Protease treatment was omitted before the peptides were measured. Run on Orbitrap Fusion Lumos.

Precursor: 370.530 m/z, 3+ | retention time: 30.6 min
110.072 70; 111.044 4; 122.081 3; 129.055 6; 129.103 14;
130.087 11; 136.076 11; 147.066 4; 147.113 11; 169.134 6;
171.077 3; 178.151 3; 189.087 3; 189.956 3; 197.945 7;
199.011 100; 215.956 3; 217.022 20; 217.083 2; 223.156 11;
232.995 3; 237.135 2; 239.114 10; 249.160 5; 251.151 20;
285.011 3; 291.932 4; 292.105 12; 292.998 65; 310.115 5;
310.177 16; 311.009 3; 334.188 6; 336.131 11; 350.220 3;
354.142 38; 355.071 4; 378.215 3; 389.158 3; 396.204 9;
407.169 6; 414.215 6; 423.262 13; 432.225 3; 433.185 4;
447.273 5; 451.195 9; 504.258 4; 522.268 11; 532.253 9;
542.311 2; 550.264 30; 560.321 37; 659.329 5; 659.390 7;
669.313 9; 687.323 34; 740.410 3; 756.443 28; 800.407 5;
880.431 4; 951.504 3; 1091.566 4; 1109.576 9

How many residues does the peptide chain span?
Residues: 9.

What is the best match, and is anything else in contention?
HTDPVHLYK (0.99)

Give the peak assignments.
imm H at 110.072; b3 at 354.142; y4 at 560.321; b6 at 687.323; b5 at 550.264; y6 at 756.443; internal HL at 251.151; y2 at 310.177; y1-H2O at 129.103; y3 at 423.262; internal HL-CO at 223.156; y1 at 147.113; a5 at 522.268; b3-H2O at 336.131; y1-NH3 at 130.087; imm Y at 136.076; b2 at 239.114; b6-H2O at 669.313; b4 at 451.195; b5-H2O at 532.253; precursor at 1109.576; y5 at 659.390; internal PVH at 334.188; internal HLY at 414.215; a6 at 659.329; internal PVHL at 447.273; b7 at 800.407; b4-H2O at 433.185; internal TD-CO at 189.087; internal VHL at 350.220; internal VH at 237.135; y4-H2O at 542.311; internal TD at 217.083